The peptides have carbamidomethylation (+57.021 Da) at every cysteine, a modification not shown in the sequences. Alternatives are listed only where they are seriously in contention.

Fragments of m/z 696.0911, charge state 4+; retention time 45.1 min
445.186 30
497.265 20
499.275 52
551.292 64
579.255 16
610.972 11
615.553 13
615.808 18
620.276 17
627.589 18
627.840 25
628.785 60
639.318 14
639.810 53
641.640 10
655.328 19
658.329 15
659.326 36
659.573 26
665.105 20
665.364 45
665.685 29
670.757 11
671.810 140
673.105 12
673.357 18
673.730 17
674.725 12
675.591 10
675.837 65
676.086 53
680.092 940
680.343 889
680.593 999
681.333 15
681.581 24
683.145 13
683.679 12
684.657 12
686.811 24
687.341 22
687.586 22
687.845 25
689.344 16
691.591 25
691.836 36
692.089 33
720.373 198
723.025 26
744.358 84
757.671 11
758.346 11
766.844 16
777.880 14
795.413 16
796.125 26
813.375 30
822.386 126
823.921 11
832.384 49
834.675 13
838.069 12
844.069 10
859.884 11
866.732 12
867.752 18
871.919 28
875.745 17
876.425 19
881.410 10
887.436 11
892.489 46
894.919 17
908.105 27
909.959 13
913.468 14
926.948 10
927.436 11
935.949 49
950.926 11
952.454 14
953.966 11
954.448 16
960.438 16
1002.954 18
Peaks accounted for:
y5 551.292
y8 +SNE 881.410
y9 +A 952.454
y13 2+ 720.373
y14 2+ +D 777.880
y16 2+ +M[Oxidation]S 894.919
y18 2+ +SE 1002.954
y20 3+ +HE 757.671
y23 3+ +VVR 875.745
b8 2+ 497.265
b11 2+ +M[Oxidation]SD 671.810
b19 3+ 744.358
y17-NH3 2+ 950.926
precursor-CH4SO 4+ 680.092
precursor-H2O 4+ 691.591
precursor-NH3 4+ 691.836
precursor-CH4SO 4+ iso1 680.343
precursor-CH4SO 4+ iso2 680.593
precursor-NH3 4+ iso1 692.089
Possible peptides:
#1 RVVRHESEM[Oxidation]SDAFIRASNEARSAF, 0.90
Mods: oxidation on M9 | Molecular formula: C116H185N39O39S | Error: -2.1 ppm | Explained intensity: 69% | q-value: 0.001 | Protein match: Uncharacterized protein (CHLRE_06g258700v5, A0A2K3DMK8) | Position in protein: 109-132 | Taxon: Chlamydomonas reinhardtii | Precursor neutral mass: 2780.335 Da | Specificity: one end was not made by the enzyme

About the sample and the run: Organism(s): Chlamydomonas reinhardtii. Co-fractionation and crosslinking mass spectrometry to discover conserved protein complexes in Chlamydomonas reinhardtii. A native cell extract was separated by size exclusion chromatography. Each fraction was crosslinked with DSSO and digested with trypsin or chymotrypsin, and each digest was run twice. Experimental condition: run type: fraction series; strain: UTEX 90; material: whole-cell native extract; treatment: DSSO crosslinking (0.5 mM, 1 hour); extract: size exclusion chromatography fraction of native extract; fraction: SEC fraction 19. Proteolysis: chymotrypsin. Spectra were acquired by CID fragmentation; the instrument was Orbitrap Fusion Lumos.